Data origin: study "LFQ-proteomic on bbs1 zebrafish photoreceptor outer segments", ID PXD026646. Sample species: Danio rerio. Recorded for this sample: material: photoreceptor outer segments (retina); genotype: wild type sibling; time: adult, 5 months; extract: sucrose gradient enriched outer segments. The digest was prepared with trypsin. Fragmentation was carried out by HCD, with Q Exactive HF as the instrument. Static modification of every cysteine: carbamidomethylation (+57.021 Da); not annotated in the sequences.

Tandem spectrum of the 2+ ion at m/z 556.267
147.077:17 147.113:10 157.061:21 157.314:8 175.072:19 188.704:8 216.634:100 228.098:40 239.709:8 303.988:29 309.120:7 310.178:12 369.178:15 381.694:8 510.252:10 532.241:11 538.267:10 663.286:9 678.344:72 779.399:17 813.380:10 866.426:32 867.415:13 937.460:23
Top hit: SSASTPAAEYK 99%
Modified residues: none | Chemical formula: C47H74N12O19 | Monoisotopic mass: 1110.5193 Da | Species: Danio rerio | Precursor neutral mass: 1110.519 Da
Peak labels:
y1	147.113
y2	310.178
y4	510.252
y6	678.344
y7	779.399
y8	866.426
y9	937.460
b2	175.072
y7-NH3^2	381.694
b2-H2O	157.061
b3-H2O	228.098
a2	147.077
internal-PAAE	369.178
internal-PAAEY	532.241